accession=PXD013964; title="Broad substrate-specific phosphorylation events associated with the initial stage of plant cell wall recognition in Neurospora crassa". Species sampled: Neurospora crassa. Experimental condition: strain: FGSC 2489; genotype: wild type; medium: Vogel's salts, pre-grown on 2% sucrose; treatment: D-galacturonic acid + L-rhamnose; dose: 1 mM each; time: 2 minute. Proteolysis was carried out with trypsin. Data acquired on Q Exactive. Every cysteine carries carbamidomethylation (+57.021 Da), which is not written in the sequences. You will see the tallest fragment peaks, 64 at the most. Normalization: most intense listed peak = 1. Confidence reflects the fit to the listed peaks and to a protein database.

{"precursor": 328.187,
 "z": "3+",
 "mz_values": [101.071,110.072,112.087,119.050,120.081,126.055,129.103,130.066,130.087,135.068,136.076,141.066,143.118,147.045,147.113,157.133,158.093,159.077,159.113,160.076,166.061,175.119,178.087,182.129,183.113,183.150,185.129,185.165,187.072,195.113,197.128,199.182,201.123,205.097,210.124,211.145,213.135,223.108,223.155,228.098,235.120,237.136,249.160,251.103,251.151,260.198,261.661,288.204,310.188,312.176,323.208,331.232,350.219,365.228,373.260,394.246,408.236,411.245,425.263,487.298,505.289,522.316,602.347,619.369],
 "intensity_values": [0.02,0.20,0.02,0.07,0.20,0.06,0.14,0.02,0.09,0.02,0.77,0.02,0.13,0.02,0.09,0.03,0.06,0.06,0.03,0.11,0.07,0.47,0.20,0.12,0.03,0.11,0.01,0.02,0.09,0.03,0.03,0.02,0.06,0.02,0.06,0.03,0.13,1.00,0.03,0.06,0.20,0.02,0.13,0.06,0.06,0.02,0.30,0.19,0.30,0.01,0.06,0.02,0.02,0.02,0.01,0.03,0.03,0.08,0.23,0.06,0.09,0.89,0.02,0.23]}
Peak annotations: 175.119 [y1 +R], 288.204 [y2 +L], 425.263 [y3 +H], 213.135 [y3^2], 522.316 [y4 +P], 261.661 [y4^2], 619.369 [y5 +P], 310.188 [y5^2], 251.103 [b2 +SY], 158.093 [y1-NH3], 408.236 [y3-NH3], 505.289 [y4-NH3], 602.347 [y5-NH3], 223.108 [a2], 183.150 [int IP-CO], 195.113 [int PP], 211.145 [int IP], 223.155 [int HL-CO], 235.120 [int PH], 251.151 [int HL], 110.072 [H immonium], 112.087 [R-NH3 immonium], 136.076 [Y immonium]
ID: SYIPPHLR (prob. 99%)
Formula: C46H71N13O11 | Calculated monoisotopic mass: 981.5396 Da | Cleavages seen: 6 of 7